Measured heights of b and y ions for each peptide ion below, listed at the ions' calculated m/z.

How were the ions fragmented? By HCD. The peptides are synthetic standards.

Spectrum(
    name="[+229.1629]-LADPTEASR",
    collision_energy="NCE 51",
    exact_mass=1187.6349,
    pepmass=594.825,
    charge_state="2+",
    mz=[175.119, 262.151, 282.143, 333.188, 343.254, 414.291, 462.231, 529.318, 563.278, 626.371, 660.331, 727.419, 856.461],
    RelativeIntensity=[54, 8, 3, 29, 36, 25, 5, 100, 4, 3, 62, 4, 2],
    annotation=["y1", "y2", "y5^2", "y3", "b1", "b2", "y4", "b3", "y5", "b4", "y6", "b5", "b6"]
)

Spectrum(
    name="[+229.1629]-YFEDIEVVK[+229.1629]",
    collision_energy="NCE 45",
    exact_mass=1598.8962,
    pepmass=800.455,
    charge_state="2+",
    mz=[376.276, 393.234, 475.344, 540.302, 574.413, 669.345, 703.455, 784.371, 816.539, 897.456, 931.566, 1026.498, 1060.609, 1125.567],
    RelativeIntensity=[42, 51, 23, 19, 11, 17, 7, 100, 4, 17, 1, 30, 1, 3],
    annotation=["y1", "b1", "y2", "b2", "y3", "b3", "y4", "b4", "y5", "b5", "y6", "b6", "y7", "b7"]
)

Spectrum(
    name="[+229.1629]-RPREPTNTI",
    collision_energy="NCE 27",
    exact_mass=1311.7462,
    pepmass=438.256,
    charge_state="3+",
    mz=[132.102, 193.639, 233.150, 320.216, 347.193, 384.738, 386.271, 483.788, 540.809, 545.293, 591.333, 927.489],
    RelativeIntensity=[38, 5, 29, 28, 1, 39, 3, 7, 100, 13, 62, 1],
    annotation=["y1", "b1^2", "y2", "b3^2", "y3", "b4^2", "b1", "b6^2", "b7^2", "y5", "b8^2", "y8"]
)

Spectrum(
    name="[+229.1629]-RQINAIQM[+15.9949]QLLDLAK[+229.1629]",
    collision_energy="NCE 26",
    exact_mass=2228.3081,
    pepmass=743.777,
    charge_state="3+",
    mz=[376.276, 447.313, 527.322, 560.397, 600.840, 664.869, 675.424, 721.411, 777.953, 788.508, 835.466, 892.009],
    RelativeIntensity=[29, 57, 14, 43, 14, 43, 57, 100, 57, 57, 57, 29],
    annotation=["y1", "y2", "b7^2", "y3", "b8^2", "b9^2", "y4", "b10^2", "b11^2", "y5", "b12^2", "b13^2"]
)